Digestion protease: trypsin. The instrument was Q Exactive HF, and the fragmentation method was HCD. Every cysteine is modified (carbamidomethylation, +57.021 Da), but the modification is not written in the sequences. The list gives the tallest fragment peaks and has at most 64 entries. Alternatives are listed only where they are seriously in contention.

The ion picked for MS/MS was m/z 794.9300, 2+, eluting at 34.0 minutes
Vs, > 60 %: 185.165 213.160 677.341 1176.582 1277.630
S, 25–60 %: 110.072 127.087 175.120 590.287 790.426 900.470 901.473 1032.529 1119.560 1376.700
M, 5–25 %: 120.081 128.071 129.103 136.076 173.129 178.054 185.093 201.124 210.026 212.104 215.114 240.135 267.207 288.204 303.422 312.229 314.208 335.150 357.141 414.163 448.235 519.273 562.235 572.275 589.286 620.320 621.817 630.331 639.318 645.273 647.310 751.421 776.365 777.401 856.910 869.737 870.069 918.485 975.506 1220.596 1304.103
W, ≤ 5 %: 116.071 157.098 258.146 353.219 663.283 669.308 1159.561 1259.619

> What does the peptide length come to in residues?
It has 16 residues.

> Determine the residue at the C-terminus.
R = arginine.

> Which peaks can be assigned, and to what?
y1 +R at 175.120; y2 +C at 335.150; y3 +L at 448.235; y4 +A at 519.273; y5 +T at 620.320; y6 +G at 677.341; y7 +L at 790.426; y8 +Q at 918.485; y9 +G at 975.506; y10 +G at 1032.529; y11 +S at 1119.560; y12 +G at 1176.582; y13 +T at 1277.630; y13²⁺ at 639.318; y14 +V at 1376.700; b2 +VL at 213.160; b3 +V at 312.229; y8-H2O at 900.470; y12-NH3 at 1159.561; y13-H2O at 1259.619; a2 at 185.165; internal VT-CO at 173.129; internal VT at 201.124; internal VTG-H2O at 240.135; internal VTG at 258.146; internal LVT at 314.208; y8-H2O+i at 901.473

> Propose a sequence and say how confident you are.
  VLVTGSGGQLGTALCR - 0.99

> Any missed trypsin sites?
No missed sites.

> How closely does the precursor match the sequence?
Taking 794.9274 as the calculated m/z, the error equals +3.3 ppm.

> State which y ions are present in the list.
y1, y2, y3, y4, y5, y6, y7, y8, y9, y10, y11, y12, y13 and y14.